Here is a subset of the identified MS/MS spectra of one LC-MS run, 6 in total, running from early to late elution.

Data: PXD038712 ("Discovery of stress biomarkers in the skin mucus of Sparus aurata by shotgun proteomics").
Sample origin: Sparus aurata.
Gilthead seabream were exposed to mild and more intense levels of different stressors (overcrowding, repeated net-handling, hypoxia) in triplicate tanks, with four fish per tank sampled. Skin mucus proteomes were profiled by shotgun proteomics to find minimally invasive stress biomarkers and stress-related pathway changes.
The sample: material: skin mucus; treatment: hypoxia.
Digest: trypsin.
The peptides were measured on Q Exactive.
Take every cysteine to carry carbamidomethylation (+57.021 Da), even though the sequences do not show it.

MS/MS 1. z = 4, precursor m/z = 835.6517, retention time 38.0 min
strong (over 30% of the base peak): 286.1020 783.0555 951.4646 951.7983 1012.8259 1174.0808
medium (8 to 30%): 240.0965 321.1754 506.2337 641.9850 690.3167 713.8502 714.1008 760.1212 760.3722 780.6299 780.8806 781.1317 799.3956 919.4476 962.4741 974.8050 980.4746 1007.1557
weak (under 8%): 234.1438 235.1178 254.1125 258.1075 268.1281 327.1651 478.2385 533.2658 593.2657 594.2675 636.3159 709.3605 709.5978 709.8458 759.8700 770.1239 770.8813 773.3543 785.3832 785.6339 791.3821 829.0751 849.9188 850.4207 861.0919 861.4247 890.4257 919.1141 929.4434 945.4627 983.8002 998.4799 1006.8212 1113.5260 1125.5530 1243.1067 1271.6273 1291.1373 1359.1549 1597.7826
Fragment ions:
234.1438	y2
321.1754	y3
594.2675	y6
1271.6273	y12
636.3159	y12(2+)
1597.7826	y15
799.3956	y15(2+)
533.2658	y15(3+)
849.9188	y16(2+)
962.4741	y18(2+)
641.9850	y18(3+)
1125.5530	y21(2+)
1174.0808	y22(2+)
783.0555	y22(3+)
1291.1373	y24(2+)
861.0919	y24(3+)
919.1141	y26(3+)
951.4646	y27(3+)
980.4746	y28(3+)
1012.8259	y29(3+)
759.8700	y29(4+)
286.1020	b3-H2O
235.1178	PH internal
327.1651	PQT internal
506.2337	PSSPH internal
760.1212	y29(4+) 13C
760.3722	y29(4+) 13C2
850.4207	y16(2+) 13C
861.4247	y24(3+) 13C
919.4476	y26(3+) 13C
951.7983	y27(3+) 13C
Likeliest peptide: DSTPSPSSPHPPQTPQTPQTPQRPAQSADSSK [0.90]
Intensity explained: 71%; Bonds covered: 14 of 31; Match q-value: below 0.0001; Taxon: Sparus aurata; Order taken from the database: D1-T3, P9-H10, P12-T14, P15-Q16, P18-T20, P21-Q26, S27-D29, S31-K32

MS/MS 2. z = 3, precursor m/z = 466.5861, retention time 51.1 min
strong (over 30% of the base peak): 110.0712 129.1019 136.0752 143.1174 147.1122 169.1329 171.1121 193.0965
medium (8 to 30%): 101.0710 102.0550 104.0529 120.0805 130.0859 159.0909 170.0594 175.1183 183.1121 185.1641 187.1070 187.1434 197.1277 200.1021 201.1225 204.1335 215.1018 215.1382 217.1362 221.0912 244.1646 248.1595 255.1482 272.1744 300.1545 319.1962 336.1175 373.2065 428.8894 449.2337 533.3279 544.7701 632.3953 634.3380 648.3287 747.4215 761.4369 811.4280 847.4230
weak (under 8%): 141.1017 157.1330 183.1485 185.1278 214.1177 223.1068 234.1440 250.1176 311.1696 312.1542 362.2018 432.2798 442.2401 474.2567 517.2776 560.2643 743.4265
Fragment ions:
147.1122	y1
373.2065	y3
187.1070	y3(2+)
474.2567	y4
811.4280	y7
544.7701	y9(2+)
428.8894	y11(3+)
129.1019	y1-H2O
130.0859	y1-NH3
183.1485	a2
311.1696	PVN internal
102.0550	immonium E
110.0712	immonium H
136.0752	immonium Y
Likeliest peptide: LPVNYSLHTPEK [0.90]
Intensity explained: 28%; Bonds covered: 6 of 11; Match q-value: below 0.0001; Taxon: Sparus aurata; Order taken from the database: P2-V3, N4-Y5, S6-H8, P10-E11
Probable co-eluting peptide: GLEVTIATK, 2+, precursor 466.28. Ions: b2 171.1121, y2 248.1595, b3 300.1545, y3 319.1962, y4 432.2798, y5 533.3279, y6 632.3953, y7 761.4369

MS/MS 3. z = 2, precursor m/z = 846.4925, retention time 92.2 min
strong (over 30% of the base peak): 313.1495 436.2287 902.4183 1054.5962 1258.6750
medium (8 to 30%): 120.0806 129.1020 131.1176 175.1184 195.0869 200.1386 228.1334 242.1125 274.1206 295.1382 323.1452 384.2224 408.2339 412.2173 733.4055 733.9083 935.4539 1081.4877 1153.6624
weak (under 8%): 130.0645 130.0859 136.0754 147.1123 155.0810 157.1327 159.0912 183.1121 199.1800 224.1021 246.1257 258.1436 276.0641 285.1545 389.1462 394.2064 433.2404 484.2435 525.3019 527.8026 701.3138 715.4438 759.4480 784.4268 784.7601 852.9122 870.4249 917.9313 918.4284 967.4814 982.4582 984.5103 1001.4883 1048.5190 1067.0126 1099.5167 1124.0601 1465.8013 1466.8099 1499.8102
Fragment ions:
175.1184	y1
715.4438	y7
1054.5962	y10
527.8026	y10(2+)
1153.6624	y11
1465.8013	y15
733.4055	y15(2+)
199.1800	a2
224.1021	PGS-H2O internal
242.1125	PGS internal
258.1436	SAV internal
313.1495	PGSA internal
412.2173	PGSAV internal
733.9083	y15(2+) 13C
1466.8099	y15 13C
Likeliest peptide: LLPGSAVPNQGTGIVIR [0.90]
Intensity explained: 35%; Bonds covered: 5 of 16; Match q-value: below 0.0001; Taxon: Sparus aurata; Order taken from the database: P3-A6, P8-Q10, G11-I16

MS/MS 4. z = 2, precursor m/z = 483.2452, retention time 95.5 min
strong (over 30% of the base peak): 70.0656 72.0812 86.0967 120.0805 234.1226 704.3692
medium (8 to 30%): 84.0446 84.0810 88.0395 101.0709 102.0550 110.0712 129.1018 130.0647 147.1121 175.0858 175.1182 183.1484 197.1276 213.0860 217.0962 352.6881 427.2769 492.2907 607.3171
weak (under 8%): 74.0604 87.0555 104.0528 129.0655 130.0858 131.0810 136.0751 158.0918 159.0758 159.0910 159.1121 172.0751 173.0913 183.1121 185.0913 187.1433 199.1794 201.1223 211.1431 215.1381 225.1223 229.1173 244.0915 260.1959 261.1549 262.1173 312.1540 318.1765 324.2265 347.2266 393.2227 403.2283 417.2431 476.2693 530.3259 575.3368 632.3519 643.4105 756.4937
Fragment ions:
175.1182	y1
393.2227	y3
492.2907	y4
607.3171	y5
704.3692	y6
352.6881	y6(2+)
262.1173	b2
158.0918	y1-NH3
87.0555	a1
234.1226	a2
185.0913	PD-CO internal
213.0860	PD internal
312.1540	PDV internal
70.0656	immonium P
72.0812	immonium V
88.0395	immonium D
120.0805	immonium F
Likeliest peptide: NFPDVFAR [0.99]
Intensity explained: 49%; Bonds covered: 5 of 7; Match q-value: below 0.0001; Taxon: Sparus aurata; Order taken from the database: N1-F2, F6-A7

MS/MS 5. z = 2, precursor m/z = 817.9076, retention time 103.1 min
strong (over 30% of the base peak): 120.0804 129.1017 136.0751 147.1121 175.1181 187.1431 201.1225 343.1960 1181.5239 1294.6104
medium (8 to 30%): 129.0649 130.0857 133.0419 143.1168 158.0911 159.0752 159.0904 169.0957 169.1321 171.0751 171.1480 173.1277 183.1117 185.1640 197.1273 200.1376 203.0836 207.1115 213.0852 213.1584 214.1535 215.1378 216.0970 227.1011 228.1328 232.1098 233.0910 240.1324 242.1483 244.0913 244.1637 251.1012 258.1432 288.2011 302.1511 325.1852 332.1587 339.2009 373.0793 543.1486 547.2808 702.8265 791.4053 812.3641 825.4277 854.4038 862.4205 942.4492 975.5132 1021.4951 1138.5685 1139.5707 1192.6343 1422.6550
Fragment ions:
147.1121	y1
547.2808	y6
862.4205	y9
975.5132	y10
1138.5685	y11
251.1012	b2
129.1017	y1-H2O
130.0857	y1-NH3
200.1376	y2-H2O
201.1225	y2-NH3
233.0910	b2-H2O
332.1587	b3-H2O
216.0970	GGT internal
240.1324	TVG-H2O internal
258.1432	TVG internal
120.0804	immonium F
136.0751	immonium Y
1139.5707	y11 13C
Likeliest peptide: YSVFYIDTVGGTNAK [0.90]
Intensity explained: 38%; Bonds covered: 6 of 14; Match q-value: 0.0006; Taxon: Sparus aurata; Order taken from the database: Y1-S2, V3-F4, D7-V9, G10-A14

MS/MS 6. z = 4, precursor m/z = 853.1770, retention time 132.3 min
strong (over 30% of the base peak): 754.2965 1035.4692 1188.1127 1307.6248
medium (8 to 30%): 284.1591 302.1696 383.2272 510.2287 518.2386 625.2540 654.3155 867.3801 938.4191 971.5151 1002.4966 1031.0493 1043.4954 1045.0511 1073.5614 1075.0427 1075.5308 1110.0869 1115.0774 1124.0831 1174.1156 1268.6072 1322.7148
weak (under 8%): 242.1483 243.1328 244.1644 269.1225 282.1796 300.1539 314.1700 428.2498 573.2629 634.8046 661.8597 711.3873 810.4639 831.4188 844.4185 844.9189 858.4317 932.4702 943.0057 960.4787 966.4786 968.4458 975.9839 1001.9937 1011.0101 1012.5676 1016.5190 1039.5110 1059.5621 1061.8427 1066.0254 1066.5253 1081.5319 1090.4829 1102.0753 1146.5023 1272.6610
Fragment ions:
510.2287	y4
625.2540	y5
754.2965	y6
867.3801	y7
938.4191	y8
1035.4692	y9
518.2386	y9(2+)
1061.8427	y29(3+)
943.0057	b17(2+)
971.5151	b18(2+)
1045.0511	b19(2+)
1073.5614	b20(2+)
1124.0831	b21(2+)
1188.1127	b22(2+)
1146.5023	y10-NH3
573.2629	y10-H2O(2+)
1115.0774	b21-H2O(2+)
243.1328	IE internal
282.1796	PAI internal
314.1700	AIE internal
Likeliest peptide: LLAQSLAQTRPRPYSMAGFGTQPAIEDYDGR [0.90]
Intensity explained: 50%; Bonds covered: 12 of 30; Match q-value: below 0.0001; Taxon: Sparus aurata; Order taken from the database: A3-A17, Y28-R31